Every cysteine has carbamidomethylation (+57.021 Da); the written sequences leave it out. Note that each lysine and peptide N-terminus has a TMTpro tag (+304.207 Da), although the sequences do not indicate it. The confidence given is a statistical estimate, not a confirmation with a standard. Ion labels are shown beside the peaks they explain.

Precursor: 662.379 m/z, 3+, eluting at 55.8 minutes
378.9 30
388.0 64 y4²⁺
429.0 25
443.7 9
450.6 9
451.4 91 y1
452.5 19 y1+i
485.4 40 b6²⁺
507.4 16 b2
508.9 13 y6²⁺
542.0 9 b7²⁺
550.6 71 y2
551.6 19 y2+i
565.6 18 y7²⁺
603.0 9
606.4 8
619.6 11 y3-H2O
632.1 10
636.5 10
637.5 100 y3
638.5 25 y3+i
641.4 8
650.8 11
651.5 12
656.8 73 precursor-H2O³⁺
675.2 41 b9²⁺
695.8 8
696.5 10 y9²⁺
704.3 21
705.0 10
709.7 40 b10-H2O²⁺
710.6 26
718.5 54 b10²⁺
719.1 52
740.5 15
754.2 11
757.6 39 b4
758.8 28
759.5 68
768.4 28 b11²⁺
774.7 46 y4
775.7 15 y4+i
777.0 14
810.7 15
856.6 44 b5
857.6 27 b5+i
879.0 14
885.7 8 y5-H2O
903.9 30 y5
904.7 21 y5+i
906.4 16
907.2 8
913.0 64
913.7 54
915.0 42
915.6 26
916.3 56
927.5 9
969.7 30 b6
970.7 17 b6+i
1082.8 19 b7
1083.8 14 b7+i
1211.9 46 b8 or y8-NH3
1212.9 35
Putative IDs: {"SDSYVLLEHSVK": 0.99}
Modified residues: only the fixed ones
Molecular formula: C77[13C]14H147N17[15N]4O27
Matched intensity: 60%
Bonds covered: 10 of 11
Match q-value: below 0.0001
From protein: Anaphase-promoting complex subunit 5 (ANAPC5, Q9UJX4)
Location: 355-366
Observed mass: 1984.115 Da
Order not shown by the fragments: S1-D2

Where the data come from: Sampled organism(s): Homo sapiens. Conditions of this sample: strain: Ramos; material: cells. The proteins had been digested by trypsin. Fragmentation used: CID. Low-resolution MS/MS; allow 0.5 m/z on fragment masses.